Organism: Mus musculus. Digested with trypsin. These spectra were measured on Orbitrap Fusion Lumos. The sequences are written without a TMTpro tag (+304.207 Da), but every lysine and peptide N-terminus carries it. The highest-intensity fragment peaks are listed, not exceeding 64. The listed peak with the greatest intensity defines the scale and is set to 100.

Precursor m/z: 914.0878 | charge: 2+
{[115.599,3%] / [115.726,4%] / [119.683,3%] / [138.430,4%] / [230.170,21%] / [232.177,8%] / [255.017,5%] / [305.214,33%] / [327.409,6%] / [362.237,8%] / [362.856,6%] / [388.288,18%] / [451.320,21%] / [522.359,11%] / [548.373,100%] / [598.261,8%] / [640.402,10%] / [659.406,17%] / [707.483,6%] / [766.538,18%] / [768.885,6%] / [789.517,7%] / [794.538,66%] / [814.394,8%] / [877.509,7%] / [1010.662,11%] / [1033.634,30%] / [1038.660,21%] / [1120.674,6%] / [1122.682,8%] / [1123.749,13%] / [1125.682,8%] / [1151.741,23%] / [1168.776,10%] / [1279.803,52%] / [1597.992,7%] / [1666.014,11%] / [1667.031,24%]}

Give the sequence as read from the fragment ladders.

The precursor's neutral mass is 1826.161 Da, given m/z 914.0878 and charge 2+.

Reading the y ions from the C-terminus, with water plus a proton (19.018) as the start:
y1 451.320: +432.302 = K(+304.21)
y2 548.373: +97.053 = P
y4 789.517: +241.144 = a gap that could be L/I + Q
y6 1033.634: +244.117 = a gap that could be F + P, or L/I + M
Remainder from the last y ion to MH+: 793.53 = a gap that could be G + K(+304.21), after taking off the terminal +304.21

From a start of one proton (1.007), the b ions read from the N-terminal end:
b1 362.237: +361.230 = G with the terminal +304.21
b2 794.538: +432.301 = K(+304.21)
b4 1038.660: +244.122 = a gap that could be F + P, or L/I + M
b5 1151.741: +113.081 = L/I
b6 1279.803: +128.062 = Q
Between the last b ion and the whole peptide (MH+ - H2O): 529.35 = a gap that could be K(+304.21) + P

That gives GK(244.122 Da)LQPK; these steps do not settle the rest. L = Leu or Ile.

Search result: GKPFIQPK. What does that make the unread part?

PF accounts for the 244.122 gap (calc. 244.121).
The whole peptide comes to 1826.160 Da, against 1826.161 measured.

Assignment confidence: firm
Fragment annotation:
451.320 y1+
548.373 y2+
789.517 y4+
1033.634 y6+
362.237 b1+
794.538 b2+
1038.660 b4+
1151.741 b5+
1279.803 b6+
640.402 b6++
659.406 y3-NH3+
766.538 a2+
1010.662 a4+
1123.749 a5+
305.214 intact tag